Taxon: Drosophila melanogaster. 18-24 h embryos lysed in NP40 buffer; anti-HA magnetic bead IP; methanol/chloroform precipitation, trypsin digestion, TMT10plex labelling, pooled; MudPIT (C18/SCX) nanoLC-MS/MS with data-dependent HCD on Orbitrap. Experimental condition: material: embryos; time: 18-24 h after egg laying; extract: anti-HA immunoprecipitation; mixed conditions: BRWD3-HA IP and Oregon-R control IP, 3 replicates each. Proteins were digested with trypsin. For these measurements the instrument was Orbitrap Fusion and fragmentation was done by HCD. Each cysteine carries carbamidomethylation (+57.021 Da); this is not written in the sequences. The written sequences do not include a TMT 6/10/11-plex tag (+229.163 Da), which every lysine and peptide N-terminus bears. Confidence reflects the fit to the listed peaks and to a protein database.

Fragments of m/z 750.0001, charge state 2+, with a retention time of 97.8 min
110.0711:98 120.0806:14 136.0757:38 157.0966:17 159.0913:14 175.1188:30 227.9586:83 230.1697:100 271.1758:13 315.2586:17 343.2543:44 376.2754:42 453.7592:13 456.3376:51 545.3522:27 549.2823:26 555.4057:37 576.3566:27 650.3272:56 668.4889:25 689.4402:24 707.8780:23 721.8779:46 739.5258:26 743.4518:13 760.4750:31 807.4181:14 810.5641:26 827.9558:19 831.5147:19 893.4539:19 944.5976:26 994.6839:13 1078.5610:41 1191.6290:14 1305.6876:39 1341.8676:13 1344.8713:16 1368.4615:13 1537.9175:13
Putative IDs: {"LLVLAALAEK": "firm, 99%"}
Mods: only the fixed ones
Precursor error: -2.9 ppm
Backbone bonds with an ion: 9 of 9
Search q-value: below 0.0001
Source protein: LD44824p (vlc, Q7K1T1)
Position in protein: 397-406
Precursor neutral mass: 1497.986 Da
Order not fixed by the main ion series: none
Ions assigned:
  230.1697 intact tag
  456.3376 b2
  343.2543 b1
  376.2754 y1
  555.4057 b3
  760.4750 y5
  576.3566 y3
  944.5976 y7
  739.5258 b5
  810.5641 b6
  668.4889 b4
  689.4402 y4
  831.5147 y6
  315.2586 a1
  743.4518 y5-17
  994.6839 b8